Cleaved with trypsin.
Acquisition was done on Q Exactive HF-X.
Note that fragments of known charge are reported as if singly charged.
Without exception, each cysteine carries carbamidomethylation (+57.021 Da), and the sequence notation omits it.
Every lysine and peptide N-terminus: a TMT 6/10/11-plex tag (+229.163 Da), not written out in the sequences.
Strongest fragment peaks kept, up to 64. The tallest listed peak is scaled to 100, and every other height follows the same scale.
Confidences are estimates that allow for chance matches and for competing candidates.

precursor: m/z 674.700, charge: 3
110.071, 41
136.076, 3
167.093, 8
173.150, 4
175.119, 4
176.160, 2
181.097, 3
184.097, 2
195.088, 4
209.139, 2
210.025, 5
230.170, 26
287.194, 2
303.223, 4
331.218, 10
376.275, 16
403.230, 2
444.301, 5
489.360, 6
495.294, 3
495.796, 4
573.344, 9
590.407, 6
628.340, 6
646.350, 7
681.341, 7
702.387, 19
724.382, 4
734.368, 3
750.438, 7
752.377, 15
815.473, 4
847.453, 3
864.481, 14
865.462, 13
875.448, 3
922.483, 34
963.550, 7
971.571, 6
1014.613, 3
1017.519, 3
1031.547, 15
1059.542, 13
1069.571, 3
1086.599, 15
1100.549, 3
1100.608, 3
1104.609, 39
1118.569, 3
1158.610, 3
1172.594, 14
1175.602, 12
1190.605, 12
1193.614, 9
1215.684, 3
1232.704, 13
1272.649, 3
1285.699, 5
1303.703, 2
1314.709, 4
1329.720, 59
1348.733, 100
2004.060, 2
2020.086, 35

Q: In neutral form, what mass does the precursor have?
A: A neutral mass of 2021.078 Da follows from (m/z − 1.00728) × 3.

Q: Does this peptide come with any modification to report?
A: No modification to report.

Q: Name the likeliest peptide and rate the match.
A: YSNSALGHVNCTIK [secure]

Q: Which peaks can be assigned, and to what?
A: {"H immonium": 110.071, "Y immonium": 136.076, "whole tag": 230.170, "y3-17^2": 287.194, "y1": 376.275, "y2": 489.360, "y3": 590.407, "b4": 681.341, "a5": 724.382, "b5-18": 734.368, "y4": 750.438, "b5": 752.377, "b6-18": 847.453, "y5": 864.481, "b6": 865.462, "b7": 922.483, "y6": 963.550, "a8": 1031.547, "b8": 1059.542, "y7": 1100.608, "b9": 1158.610, "b10": 1272.649}